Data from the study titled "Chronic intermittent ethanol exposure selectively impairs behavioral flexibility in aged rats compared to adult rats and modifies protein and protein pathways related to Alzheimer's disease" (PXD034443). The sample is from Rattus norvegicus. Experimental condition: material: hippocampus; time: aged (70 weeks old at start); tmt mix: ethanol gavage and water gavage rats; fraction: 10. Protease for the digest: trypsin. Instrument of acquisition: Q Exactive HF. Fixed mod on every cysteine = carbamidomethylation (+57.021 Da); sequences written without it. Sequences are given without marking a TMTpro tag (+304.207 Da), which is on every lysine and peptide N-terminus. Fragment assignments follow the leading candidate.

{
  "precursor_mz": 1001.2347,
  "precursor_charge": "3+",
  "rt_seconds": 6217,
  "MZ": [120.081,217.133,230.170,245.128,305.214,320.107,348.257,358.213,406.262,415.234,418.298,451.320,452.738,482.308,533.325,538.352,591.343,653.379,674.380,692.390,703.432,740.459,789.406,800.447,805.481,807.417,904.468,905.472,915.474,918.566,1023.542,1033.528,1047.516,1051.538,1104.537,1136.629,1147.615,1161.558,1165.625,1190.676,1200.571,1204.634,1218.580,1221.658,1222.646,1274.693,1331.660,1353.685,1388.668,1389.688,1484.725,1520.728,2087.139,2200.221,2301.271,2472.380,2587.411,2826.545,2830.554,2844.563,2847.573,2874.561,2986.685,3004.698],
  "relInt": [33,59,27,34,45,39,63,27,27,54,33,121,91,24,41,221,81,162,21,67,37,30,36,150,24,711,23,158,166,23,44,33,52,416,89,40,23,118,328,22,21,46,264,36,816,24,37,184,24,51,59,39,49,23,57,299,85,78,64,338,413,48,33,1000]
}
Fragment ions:
m/z 305.214: cleaved tag
m/z 533.325: b2
m/z 703.432: b4
m/z 418.298: b1
m/z 482.308: y4
Ranking:
1. IDGITIGQSLAILEYLEETRPIPR: 0.60
2. none of these: 0.40
Neutral mass: 3000.682 Da
Looks chimeric with: TGQTDPFLGMMMGLGGGMDFDSK (3+, m/z 1001.15): y1 451.320, y2 538.352, b3 591.343, y3 653.379, b4 692.390, y4 800.447, b5 807.417, b6 904.468, y5 915.474, b7 1051.538